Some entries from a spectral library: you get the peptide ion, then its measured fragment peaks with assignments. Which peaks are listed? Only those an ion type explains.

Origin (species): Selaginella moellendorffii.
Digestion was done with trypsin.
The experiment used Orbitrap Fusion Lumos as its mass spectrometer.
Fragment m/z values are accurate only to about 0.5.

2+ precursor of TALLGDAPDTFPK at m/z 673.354
286.32 (12.1) b3;
371.37 (4.9) a4;
399.36 (13.5) b4;
456.39 (4.5) b5;
553.54 (4.6) b6-18;
571.48 (8.2) b6;
587.62 (31.1) y11^2;
642.54 (18.1) b7;
643.49 (5.6) b7 13C;
664.75 (30.5) prec-18^2;
704.58 (34.6) y6;
705.45 (9.7) y6 13C;
775.61 (21.1) y7;
776.72 (8.5) y7 13C;
890.66 (21.4) y8;
891.62 (7.0) y8 13C;
947.70 (100.0) y9;
948.68 (35.5) y9 13C;
1060.77 (32.4) y10;
1061.80 (12.3) y10 13C;
1102.79 (13.8) b11;
1103.80 (5.1) b11 13C;
1173.88 (4.4) y11
Chance of being right: 99%

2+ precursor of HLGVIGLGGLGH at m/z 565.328
213.21 (4.1) y2;
251.17 (21.6) b2;
407.35 (15.5) b4;
440.32 (10.8) y5;
492.38 (4.6) a5;
520.52 (16.7) b5;
553.44 (10.3) y6;
556.32 (51.5) prec-18^2;
577.47 (4.9) b6;
610.47 (24.6) y7;
611.49 (7.7) y7 13C;
690.57 (10.9) b7;
691.54 (4.3) b7 13C;
723.71 (59.6) y8;
724.62 (24.3) y8 13C;
804.65 (4.2) b9;
822.64 (5.5) y9;
879.68 (100.0) y10;
880.68 (38.5) y10 13C;
917.74 (14.4) b10;
918.70 (7.3) b10 13C;
974.74 (22.8) b11;
975.79 (9.4) b11 13C;
992.84 (16.2) y11;
993.82 (5.6) y11 13C
Chance of being right: 99%